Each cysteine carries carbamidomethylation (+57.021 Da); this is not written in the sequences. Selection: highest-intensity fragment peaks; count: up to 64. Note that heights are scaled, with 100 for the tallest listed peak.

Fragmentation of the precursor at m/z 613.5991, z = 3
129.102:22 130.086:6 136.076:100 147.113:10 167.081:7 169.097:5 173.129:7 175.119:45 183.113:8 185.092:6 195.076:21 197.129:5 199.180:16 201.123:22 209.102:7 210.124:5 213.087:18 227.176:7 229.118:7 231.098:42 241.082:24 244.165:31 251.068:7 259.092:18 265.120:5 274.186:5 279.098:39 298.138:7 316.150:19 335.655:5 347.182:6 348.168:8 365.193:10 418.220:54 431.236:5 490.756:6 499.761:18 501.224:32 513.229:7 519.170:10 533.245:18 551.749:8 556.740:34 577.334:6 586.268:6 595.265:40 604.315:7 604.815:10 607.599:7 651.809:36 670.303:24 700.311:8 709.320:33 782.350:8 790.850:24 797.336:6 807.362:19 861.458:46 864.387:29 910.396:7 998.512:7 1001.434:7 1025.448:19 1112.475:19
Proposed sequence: EEYDLSTHGHHDGWR
Estimated probability: 99%
PTMs: none | Chemical formula: C79H107N25O27 | Precursor error: -0.7 ppm | Bonds covered: 12 of 14 | Source protein: Diguanylate cyclase (MXAN_5347, Q1D1H6) | Taxon: Myxococcus xanthus | Precursor neutral mass: 1837.775 Da | Order not fixed by the main ion series: G13-W14
Peak identities: immonium Y = 136.076; y3+ = 418.220; y1+ = 175.119; a2+ = 231.098; y10++ = 595.265; int(YD) = 279.098; y11++ = 651.809; y12++ = 709.320; y8++ = 501.224; y7+ = 864.387; y5+ = 670.303; y13++ = 790.850; b2-H2O+ = 241.082; int(LS) = 201.123; int(DLS) = 316.150; y6+ = 807.362; y4+ = 533.245; b2+ = 259.092; b4-H2O+ = 519.170; y9++ = 551.749; int(LS-H2O) = 183.113; y12-H2O++ = 700.311; int(DLS-H2O) = 298.138; y8+ = 1001.434; int(DL) = 229.118; int(LS-CO) = 173.129; prec-H2O+++ = 607.599; y5++ = 335.655

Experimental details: Sampled organism(s): Myxococcus xanthus DK 1622. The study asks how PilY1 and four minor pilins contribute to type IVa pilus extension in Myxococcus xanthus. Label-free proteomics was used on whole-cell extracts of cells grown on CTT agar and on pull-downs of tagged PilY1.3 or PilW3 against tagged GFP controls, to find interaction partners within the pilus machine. Sample details: strain: DK1622 derivative. The protein sample was treated with trypsin for digestion. Instrument = Q Exactive.